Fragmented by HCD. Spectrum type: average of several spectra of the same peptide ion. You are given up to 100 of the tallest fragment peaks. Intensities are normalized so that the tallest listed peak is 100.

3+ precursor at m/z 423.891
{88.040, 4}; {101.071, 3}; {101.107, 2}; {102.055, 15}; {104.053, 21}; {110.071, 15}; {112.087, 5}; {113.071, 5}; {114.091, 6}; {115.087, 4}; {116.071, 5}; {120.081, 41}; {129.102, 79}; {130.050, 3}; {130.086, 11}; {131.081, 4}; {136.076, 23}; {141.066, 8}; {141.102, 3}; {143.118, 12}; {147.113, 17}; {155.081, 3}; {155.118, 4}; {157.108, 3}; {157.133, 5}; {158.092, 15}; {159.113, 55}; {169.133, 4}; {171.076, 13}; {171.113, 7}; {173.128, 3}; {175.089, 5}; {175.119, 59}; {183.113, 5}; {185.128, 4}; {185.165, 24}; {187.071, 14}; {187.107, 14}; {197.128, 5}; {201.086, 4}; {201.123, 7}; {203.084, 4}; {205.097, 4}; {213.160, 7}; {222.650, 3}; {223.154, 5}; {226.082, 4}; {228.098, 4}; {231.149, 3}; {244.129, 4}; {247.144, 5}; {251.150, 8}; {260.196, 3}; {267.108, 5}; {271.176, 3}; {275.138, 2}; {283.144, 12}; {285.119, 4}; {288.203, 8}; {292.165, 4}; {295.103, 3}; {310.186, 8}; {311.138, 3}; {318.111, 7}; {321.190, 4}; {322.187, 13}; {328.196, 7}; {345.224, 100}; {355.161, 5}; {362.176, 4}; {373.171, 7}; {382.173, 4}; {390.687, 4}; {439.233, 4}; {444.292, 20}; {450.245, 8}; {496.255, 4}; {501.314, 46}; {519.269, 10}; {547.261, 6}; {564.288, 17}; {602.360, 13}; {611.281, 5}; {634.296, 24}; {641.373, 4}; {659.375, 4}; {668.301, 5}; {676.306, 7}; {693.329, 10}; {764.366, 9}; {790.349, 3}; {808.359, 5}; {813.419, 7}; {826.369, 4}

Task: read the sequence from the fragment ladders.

The precursor m/z of 423.891 at charge 3+ translates to a neutral mass of 1268.651 Da.

The y ions, taken from the C-terminus, build up from water plus a proton (19.018):
y1 175.119: +156.101 = R
y2 288.203: +113.084 = L/I
y3 345.224: +57.021 = G
y4 444.292: +99.068 = V
y5 501.314: +57.022 = G
y6 602.360: +101.046 = T
Whole peptide (MH+) minus the last y ion: 667.30 = an unread stretch

The b ladder begins at 1.007 (a proton) and is read from the N-terminus:
b2 292.165: +291.158 = a gap that may be K + Y (this step gives no order)
b3 439.233: +147.068 = F
b4 496.255: +57.022 = G
b5 611.281: +115.026 = D
b6 668.301: +57.020 = G
b8 826.369: +158.068 = a gap that may be A + S, or G + T (this step gives no order)

So far the sequence reads (291.158 Da)FGDGTGVGLR, with masses in place of the unread parts. Each L may be isoleucine.

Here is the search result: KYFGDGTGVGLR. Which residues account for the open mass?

The gap of 291.158 is KY, calculated 291.158.
The whole peptide comes to 1268.651 Da, against 1268.651 measured.

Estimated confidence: 99%
Explained peaks:
y3: 345.224
y1: 175.119
y5: 501.314
imm(F): 120.081
imm(Y): 136.076
y4: 444.292
y1-NH3: 158.092
y6: 602.360
y2: 288.203
y3-NH3: 328.196
y9-H2O: 813.419
b8-H2O: 808.359
imm(R-NH3): 112.087
b6: 668.301
b5: 611.281
b4: 496.255
y7-H2O: 641.373
b8: 826.369
y7-H2O++: 321.190
imm(D): 88.040
b2: 292.165
b3: 439.233
y4++: 222.650
y2-NH3: 271.176
y1-H2O: 157.108
b2-NH3: 275.138
a1: 101.107